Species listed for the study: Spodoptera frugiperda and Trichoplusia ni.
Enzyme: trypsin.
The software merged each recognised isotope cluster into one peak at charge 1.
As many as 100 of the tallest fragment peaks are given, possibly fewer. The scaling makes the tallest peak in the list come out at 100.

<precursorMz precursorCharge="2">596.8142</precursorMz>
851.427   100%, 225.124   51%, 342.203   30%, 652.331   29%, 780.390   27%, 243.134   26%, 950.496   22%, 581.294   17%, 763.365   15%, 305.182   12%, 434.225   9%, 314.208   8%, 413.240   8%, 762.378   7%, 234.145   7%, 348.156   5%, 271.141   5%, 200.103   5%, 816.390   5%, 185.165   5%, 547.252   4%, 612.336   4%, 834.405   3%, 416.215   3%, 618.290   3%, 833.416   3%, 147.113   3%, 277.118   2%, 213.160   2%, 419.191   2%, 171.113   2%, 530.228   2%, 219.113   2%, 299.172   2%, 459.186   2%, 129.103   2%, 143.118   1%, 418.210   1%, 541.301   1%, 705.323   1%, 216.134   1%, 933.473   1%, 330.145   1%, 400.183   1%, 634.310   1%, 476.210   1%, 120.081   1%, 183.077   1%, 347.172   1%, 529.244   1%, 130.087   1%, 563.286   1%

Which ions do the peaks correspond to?
* 851.43 = y8
* 225.12 = b2-H2O
* 342.20 = b3
* 652.33 = y6
* 780.39 = y7
* 243.13 = b2
* 950.50 = y9
* 581.29 = y5
* 763.37 = y7-NH3
* 305.18 = y3
* 434.23 = y4
* 314.21 = a3
* 413.24 = b4
* 762.38 = y7-H2O
* 234.15 = y2
* 348.16 = int(AFE)
* 271.14 = int(AQA)
* 200.10 = int(AQ)
* 185.17 = int(LV-CO)
* 612.34 = b6
* 834.41 = y8-NH3
* 416.22 = y4-H2O
* 833.42 = y8-H2O
* 147.11 = y1
* 277.12 = int(FE)
* 213.16 = int(LV)
* 419.19 = int(AFEA)
* 171.11 = int(VA)
* 219.11 = int(AF)
* 299.17 = int(VAQ)
* 129.10 = y1-H2O
* 143.12 = int(VA-CO)
* 418.21 = int(AQAF)
* 541.30 = b5
* 216.13 = y2-H2O
* 933.47 = y9-NH3
* 330.15 = int(AFE-H2O)
* 120.08 = imm(F)
* 347.17 = int(QAF)
* 130.09 = y1-NH3
* 563.29 = y5-H2O

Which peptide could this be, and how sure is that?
{"(ac)-SLVAQAFEASK": 0.99}

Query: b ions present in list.
b2, b3, b4, b5 and b6.

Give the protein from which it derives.
Protein D3-like (LOC113503211, A0A7E5WKN5, Trichoplusia ni), residues 2 to 12.